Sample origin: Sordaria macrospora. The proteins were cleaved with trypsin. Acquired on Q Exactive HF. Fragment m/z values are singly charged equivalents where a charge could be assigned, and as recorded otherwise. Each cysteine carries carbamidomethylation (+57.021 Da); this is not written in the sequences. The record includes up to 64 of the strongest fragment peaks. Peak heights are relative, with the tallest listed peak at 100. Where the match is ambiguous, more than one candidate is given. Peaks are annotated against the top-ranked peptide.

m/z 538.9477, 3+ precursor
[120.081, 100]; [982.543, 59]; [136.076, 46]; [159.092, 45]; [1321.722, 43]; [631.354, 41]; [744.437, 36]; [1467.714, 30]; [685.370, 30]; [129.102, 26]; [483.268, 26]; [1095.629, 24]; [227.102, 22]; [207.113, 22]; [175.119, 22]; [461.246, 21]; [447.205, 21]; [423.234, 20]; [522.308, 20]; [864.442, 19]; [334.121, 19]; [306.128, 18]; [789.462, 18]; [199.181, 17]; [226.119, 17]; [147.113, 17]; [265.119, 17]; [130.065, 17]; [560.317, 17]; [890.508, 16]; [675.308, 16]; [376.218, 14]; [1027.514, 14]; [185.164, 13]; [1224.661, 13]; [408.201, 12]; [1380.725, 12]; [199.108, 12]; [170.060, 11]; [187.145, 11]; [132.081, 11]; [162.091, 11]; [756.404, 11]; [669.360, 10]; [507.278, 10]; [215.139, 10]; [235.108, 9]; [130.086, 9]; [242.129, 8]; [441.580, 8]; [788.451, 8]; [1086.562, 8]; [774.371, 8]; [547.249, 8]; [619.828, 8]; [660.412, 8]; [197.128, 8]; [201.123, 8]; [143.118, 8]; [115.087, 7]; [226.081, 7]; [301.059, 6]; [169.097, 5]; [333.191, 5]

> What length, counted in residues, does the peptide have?
It contains 14 residues.

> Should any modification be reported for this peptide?
Modifications to report: none.

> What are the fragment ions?
y1 +R 175.119
y3 +TF 423.234
y4 +V 522.308
y5 +Y 685.370
y6 +A 756.404
y9 +GDV 1027.514
y12 +PQK 1380.725
b2 +FS 235.108
a2 207.113
imm. F 120.081
imm. Y 136.076

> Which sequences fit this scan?
  FSPQKGDVAYVTFR	confident

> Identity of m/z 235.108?
m/z: 235.108 | Ion: b2 | Description: the first 2 residues (FS), charge 1+

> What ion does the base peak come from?
Ion: imm. F. m/z: 120.081. Corresponds to the immonium ion of phenylalanine.